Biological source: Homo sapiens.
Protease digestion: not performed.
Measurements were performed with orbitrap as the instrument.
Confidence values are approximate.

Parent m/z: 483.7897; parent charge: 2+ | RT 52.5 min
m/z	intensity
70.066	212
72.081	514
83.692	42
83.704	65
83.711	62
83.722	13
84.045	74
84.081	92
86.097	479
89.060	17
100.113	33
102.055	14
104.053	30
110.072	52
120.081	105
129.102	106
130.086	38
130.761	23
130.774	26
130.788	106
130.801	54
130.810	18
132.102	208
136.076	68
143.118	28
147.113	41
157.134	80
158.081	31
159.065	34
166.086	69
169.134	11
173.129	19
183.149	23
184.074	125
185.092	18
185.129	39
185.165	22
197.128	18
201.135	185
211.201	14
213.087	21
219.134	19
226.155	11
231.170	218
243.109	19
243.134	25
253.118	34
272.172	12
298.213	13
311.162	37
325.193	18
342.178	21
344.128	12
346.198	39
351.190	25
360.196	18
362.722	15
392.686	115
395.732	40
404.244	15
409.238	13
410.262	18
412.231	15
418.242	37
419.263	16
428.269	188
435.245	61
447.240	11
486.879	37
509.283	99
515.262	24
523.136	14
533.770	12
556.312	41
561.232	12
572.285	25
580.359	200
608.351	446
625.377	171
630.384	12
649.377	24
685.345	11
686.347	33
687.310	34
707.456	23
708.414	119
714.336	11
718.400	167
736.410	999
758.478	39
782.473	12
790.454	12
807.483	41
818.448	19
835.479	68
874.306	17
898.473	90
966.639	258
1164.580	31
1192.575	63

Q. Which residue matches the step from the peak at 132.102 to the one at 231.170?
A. The peaks are 99.068 apart, matching valine (V) with residue mass 99.068.

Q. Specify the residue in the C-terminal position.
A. Leucine or isoleucine, i.e. L/I.

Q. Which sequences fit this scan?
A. SPRAPVQVI (0.99)

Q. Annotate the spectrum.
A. 70.066 is immonium P, 72.081 is immonium V, 84.045 is immonium Q-NH3, 86.097 is immonium L/I, 132.102 is y(1), 169.134 is internal PV-CO, 185.092 is b(2), 197.128 is internal PV, 231.170 is y(2), 360.196 is b(7)-NH3^2, 409.238 is b(8)-H2O^2, 412.231 is b(4), 418.242 is b(8)^2, 509.283 is b(5), 580.359 is a(6), 608.351 is b(6), 649.377 is internal PRAPVQ, 708.414 is a(7), 718.400 is b(7)-H2O, 736.410 is b(7), 807.483 is a(8), 818.448 is b(8)-NH3, 835.479 is b(8)

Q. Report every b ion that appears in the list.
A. b2, b4, b5, b6, b7 and b8.

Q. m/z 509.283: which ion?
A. m/z 509.283 corresponds to b(5), i.e. the first 5 residues (SPRAP), charge 1+.